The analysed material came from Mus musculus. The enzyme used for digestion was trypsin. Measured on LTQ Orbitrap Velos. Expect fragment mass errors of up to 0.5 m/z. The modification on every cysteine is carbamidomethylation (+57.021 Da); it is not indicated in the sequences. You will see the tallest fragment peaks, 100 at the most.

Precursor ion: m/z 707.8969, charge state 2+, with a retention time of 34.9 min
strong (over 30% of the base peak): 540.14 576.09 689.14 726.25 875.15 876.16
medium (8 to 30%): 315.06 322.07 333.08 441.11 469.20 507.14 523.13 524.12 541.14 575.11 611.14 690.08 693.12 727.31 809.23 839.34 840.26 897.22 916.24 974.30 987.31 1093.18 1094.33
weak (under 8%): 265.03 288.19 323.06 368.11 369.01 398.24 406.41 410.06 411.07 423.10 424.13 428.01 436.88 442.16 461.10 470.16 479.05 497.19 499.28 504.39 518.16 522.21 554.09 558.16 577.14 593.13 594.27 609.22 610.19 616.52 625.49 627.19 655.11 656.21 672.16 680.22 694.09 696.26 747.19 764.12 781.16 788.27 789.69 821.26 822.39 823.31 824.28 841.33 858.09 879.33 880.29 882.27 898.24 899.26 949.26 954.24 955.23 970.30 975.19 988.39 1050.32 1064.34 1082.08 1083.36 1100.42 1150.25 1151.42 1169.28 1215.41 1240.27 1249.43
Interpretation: AKQIVWNGPVGVF 99%
Mods: none
Mass error: +1.7 ppm
Protein match: Phosphoglycerate kinase 1 (Pgk1, P09411)
Termini: one end was not made by the enzyme
Matched peaks:
* 540.14 = b5
* 875.15 = y8
* 689.14 = y7
* 876.16 = y8 13C
* 576.09 = b11(2+)
* 726.25 = b6
* 575.11 = y6
* 690.08 = y7 13C
* 441.11 = b4
* 541.14 = b5 13C
* 840.26 = b7
* 523.13 = b5-17
* 974.30 = y9
* 727.31 = b6 13C
* 897.22 = b8
* 322.07 = y3
* 522.21 = b5-18
* 975.19 = y9 13C
* 518.16 = y5
* 442.16 = b4 13C
* 1249.43 = b12
* 841.33 = b7 13C
* 898.24 = b8 13C
* 1215.41 = y11
* 880.29 = b8-17
* 879.33 = b8-18
* 265.03 = y2
* 424.13 = b4-17
* 423.10 = b4-18